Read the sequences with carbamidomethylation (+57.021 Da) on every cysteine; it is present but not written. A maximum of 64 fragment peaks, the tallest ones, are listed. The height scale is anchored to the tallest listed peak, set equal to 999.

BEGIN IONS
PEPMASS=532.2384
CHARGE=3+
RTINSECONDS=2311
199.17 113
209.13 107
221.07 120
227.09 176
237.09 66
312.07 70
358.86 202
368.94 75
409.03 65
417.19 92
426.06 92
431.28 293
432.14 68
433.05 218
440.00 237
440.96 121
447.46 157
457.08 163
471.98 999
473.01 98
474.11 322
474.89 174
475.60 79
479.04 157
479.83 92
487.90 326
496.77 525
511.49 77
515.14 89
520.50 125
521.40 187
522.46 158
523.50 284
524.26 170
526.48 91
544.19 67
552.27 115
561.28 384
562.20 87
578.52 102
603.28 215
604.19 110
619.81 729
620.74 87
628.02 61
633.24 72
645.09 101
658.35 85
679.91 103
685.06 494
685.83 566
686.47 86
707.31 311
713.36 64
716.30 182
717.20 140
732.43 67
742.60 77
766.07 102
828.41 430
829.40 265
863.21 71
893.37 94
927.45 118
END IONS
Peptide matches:
#1 DHYTQSFLEPN(deam)DK | 0.45
Observed mass: 1593.693 Da
Explained peaks:
ion	m/z
b(8)(2+)	496.77
b(9)(2+)	561.28
y(4)	474.11
b(7)-H2O(2+)	431.28
y(5)	603.28
y(6)(2+)	358.86
y(6)	716.30
y(5) 13C	604.19
b(5)	645.09
parent-H2O(3+)	526.48
y(8)(2+)	475.60
y(7)	863.21
b(6)	732.43

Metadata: Untargeted LC-MS runs of samples labelled Opuntia (prickly pear cactus), in two groups coded E and EndoR that were acquired on different occasions. Peptides were generated by digestion with trypsin. Peptide fragmentation: CID. Low-resolution MS/MS; allow 0.5 m/z on fragment masses.